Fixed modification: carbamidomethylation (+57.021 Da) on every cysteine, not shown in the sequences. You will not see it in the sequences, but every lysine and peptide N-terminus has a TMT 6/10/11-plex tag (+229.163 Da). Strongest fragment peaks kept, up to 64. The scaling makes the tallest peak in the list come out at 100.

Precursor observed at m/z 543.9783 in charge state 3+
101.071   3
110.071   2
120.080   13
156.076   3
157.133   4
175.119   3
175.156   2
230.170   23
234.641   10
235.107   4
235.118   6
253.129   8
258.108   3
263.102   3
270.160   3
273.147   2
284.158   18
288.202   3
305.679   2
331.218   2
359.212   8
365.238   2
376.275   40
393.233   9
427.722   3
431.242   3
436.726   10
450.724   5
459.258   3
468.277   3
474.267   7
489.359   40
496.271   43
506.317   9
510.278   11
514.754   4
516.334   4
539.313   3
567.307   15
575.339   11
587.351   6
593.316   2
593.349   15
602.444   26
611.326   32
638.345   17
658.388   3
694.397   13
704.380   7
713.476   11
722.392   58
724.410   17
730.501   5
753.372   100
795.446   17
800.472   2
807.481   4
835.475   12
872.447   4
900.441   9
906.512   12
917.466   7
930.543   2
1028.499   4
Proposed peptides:
* YISEIAITTRPH 0.99
PTMs: only the fixed ones
Elemental formula: C71[13C]4H121N18[15N]O21
Mass error: +2.6 ppm
Matched intensity: 37%
Bonds covered: 10 of 11
Organism: Mus musculus
Measured neutral mass: 1628.913 Da
Peptide ends: one end was not made by the enzyme
Residues whose order the peaks leave open: T9-R10
Interpreted peaks: y1 = 156.08, y2 = 253.13, y4 = 510.28, y5 = 611.33, y6 = 724.41, y7 = 795.45, b1 = 393.23, b2 = 506.32, b3 = 593.35, b4 = 722.39, b5 = 835.48, b6 = 906.51, y2-H2O = 235.12, y5-H2O = 593.32, b3-H2O = 575.34, b4-H2O = 704.38, a1 = 365.24, a4 = 694.40, a5 = 807.48, H immonium = 110.07, tag ion = 230.17

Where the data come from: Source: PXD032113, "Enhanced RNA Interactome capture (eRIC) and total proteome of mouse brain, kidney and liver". Species: Mus musculus. Recorded for this sample: strain: C57BL/6J; genotype: wild type. The protein sample was treated with trypsin for digestion. Run on Orbitrap Fusion Lumos.